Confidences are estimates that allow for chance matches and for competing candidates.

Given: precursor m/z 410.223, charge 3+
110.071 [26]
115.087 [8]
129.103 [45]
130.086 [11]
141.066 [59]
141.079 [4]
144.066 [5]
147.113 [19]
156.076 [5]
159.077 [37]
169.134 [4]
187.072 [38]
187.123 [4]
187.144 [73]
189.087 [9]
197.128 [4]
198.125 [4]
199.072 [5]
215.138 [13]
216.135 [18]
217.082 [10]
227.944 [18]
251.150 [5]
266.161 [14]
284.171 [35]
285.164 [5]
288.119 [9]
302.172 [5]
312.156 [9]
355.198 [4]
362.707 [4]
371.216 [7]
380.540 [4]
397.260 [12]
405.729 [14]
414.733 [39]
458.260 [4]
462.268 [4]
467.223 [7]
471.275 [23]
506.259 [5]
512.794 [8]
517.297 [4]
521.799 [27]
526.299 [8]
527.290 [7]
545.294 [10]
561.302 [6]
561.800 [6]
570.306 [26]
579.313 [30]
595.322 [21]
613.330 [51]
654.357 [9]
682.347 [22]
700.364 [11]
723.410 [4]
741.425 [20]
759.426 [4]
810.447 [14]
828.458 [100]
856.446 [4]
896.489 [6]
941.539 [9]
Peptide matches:
  ADTISKSELHK, very strong, 99%
Mods: none; Elemental formula: C52H89N15O19; Calculated monoisotopic mass: 1227.6459 Da; Share of listed intensity explained: 79%; Neutral mass: 1227.647 Da; Residues the ladder does not order: none
Peaks accounted for: H immonium at 110.071 | y1-H2O at 129.103 | y1-NH3 at 130.086 | y1 at 147.113 | a2 at 159.077 | b2 at 187.072 | internal TI-CO at 187.144 | internal DT-CO at 189.087 | internal TI-H2O at 197.128 | internal SK-H2O at 198.125 | internal DT-H2O at 199.072 | internal TI at 215.138 | internal SK at 216.135 | internal DT at 217.082 | internal LH at 251.150 | y2-H2O at 266.161 | y2 at 284.171 | b3 at 288.119 | internal TIS at 302.172 | y6-NH3 2+ at 362.707 | y6 2+ at 371.216 | y3 at 397.260 | y7-H2O 2+ at 405.729 | y7 2+ at 414.733 | internal KSEL at 458.260 | y8-H2O 2+ at 462.268 | internal SELH at 467.223 | y8 2+ at 471.275 | y9-H2O 2+ at 512.794 | y9 2+ at 521.799 | y4 at 526.299 | y10-H2O 2+ at 570.306 | y10 2+ at 579.313 | y5-H2O at 595.322 | y5 at 613.330 | y6-H2O at 723.410 | y6 at 741.425 | y7-H2O at 810.447 | y7 at 828.458 | y8 at 941.539

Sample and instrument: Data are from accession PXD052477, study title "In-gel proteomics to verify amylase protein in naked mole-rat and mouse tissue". Species in the dataset: Mus musculus and Heterocephalus glaber. The sample: extract: in-gel tryptic digest. Digest: trypsin. Precursors were fragmented using HCD; instrument: Orbitrap Exploris 480.